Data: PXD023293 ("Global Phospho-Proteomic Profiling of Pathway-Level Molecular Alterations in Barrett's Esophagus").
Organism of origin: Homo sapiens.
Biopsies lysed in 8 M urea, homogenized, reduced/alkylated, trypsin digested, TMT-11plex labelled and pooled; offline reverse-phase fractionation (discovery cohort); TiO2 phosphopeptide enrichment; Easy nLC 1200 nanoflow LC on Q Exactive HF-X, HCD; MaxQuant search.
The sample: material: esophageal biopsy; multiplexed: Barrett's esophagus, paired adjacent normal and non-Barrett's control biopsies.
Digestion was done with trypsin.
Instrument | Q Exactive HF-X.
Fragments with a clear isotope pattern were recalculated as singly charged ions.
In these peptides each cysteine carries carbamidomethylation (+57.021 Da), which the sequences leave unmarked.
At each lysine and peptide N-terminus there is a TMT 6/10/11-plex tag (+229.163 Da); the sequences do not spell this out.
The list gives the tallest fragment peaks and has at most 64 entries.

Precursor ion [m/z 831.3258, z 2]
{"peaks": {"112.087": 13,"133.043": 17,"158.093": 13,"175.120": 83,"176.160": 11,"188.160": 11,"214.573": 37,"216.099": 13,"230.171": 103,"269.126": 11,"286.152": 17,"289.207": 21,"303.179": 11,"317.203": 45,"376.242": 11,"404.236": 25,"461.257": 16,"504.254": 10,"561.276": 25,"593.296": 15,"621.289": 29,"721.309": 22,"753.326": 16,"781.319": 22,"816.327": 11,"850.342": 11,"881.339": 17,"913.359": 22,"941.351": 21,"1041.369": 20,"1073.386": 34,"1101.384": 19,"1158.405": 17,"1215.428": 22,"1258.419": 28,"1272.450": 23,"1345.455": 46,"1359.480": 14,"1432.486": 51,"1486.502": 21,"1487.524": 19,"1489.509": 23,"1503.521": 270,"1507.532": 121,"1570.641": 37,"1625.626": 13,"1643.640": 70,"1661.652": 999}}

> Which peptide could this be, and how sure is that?
SSGCCCCGGGSQR 99%

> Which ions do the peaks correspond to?
ion	m/z
immonium R-NH3	112.09
immonium C(cam)	133.04
y1-NH3	158.09
y1	175.12
whole tag	230.17
y2-NH3	286.15
a1	289.21
y2	303.18
b1	317.20
a2	376.24
b2	404.24
b3	461.26
y5	504.25
y6	561.28
a4	593.30
b4	621.29
y7	721.31
a5	753.33
b5	781.32
y8	881.34
a6	913.36
b6	941.35
y9	1041.37
a7	1073.39
b7	1101.38
b8	1158.41
b9	1215.43
y11	1258.42
b10	1272.45
y12	1345.46
b11	1359.48
prec	1661.65

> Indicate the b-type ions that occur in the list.
b1, b2, b3, b4, b5, b6, b7, b8, b9, b10 and b11.

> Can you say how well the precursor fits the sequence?
The error is -0.4 ppm relative to the theoretical m/z of 831.3261.

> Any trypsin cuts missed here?
No, none.